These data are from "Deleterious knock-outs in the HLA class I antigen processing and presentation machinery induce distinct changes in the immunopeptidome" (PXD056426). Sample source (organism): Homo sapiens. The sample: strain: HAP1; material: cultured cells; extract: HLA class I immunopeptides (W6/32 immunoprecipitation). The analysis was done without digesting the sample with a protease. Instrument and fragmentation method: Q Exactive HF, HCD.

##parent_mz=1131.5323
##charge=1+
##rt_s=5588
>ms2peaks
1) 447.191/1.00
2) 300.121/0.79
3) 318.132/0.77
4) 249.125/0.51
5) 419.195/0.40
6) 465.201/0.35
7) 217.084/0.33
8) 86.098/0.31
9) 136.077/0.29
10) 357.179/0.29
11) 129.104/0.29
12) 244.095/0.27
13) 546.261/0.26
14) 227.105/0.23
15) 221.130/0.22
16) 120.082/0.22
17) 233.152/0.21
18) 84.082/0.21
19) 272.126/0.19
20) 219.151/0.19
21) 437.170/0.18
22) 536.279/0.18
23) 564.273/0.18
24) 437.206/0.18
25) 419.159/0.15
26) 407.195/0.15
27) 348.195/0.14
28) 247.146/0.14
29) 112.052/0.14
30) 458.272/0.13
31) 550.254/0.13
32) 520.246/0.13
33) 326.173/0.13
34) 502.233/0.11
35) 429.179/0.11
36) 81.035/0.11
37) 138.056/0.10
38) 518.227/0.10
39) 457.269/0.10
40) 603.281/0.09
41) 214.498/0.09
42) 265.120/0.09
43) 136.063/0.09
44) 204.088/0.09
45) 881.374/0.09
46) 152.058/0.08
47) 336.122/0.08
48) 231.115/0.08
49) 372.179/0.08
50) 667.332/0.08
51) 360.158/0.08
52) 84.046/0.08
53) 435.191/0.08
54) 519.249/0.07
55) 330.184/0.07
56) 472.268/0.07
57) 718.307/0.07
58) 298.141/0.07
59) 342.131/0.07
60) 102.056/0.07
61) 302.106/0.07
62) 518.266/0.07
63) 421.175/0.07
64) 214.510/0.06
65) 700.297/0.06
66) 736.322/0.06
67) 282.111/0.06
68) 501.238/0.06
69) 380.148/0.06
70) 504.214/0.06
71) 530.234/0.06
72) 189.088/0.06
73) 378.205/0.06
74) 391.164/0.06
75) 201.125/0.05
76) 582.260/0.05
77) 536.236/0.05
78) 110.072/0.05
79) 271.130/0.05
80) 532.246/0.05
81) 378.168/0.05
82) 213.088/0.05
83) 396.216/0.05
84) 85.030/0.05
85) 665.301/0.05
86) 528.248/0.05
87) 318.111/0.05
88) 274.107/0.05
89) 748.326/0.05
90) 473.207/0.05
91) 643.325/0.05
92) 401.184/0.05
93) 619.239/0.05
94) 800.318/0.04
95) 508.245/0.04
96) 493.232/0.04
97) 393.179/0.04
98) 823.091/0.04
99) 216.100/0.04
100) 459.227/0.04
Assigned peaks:
| m/z | ion |
|---|---|
| 233.152 | y2 |
| 396.216 | y3 |
| 667.332 | y6 |
| 217.084 | b2 |
| 318.132 | b3 |
| 465.201 | b4 |
| 564.273 | b5 |
| 736.322 | b7 |
| 378.205 | y3-H2O |
| 493.232 | y4-H2O |
| 550.254 | y5-H2O |
| 546.261 | b5-H2O |
| 603.281 | b6-H2O |
| 718.307 | b7-H2O |
| 881.374 | b8-H2O |
| 189.088 | a2 |
| 437.206 | a4 |
| 536.279 | a5 |
| 272.126 | internal VGD |
| 330.184 | internal TFV-H2O |
| 336.122 | internal GDY |
| 348.195 | internal TFV |
| 360.158 | internal ETF-H2O |
| 378.168 | internal ETF |
| 380.148 | internal DYT |
| 419.195 | internal FVGD |
| 435.191 | internal VGDY |
| 437.170 | internal GDYT |
| 84.046 | imm(E-H2O) |
| 86.098 | imm(L/I) |
| 102.056 | imm(E) |
| 120.082 | imm(F) |
| 136.077 | imm(Y) |
Shortlist:
1) SETFVGDYTL (prob. 0.99)
Formula: C51H74N10O19 | Mass error: +10.5 ppm | Source protein: 1-phosphatidylinositol 4,5-bisphosphate phosphodiesterase gamma-1 (PLCG1, P19174)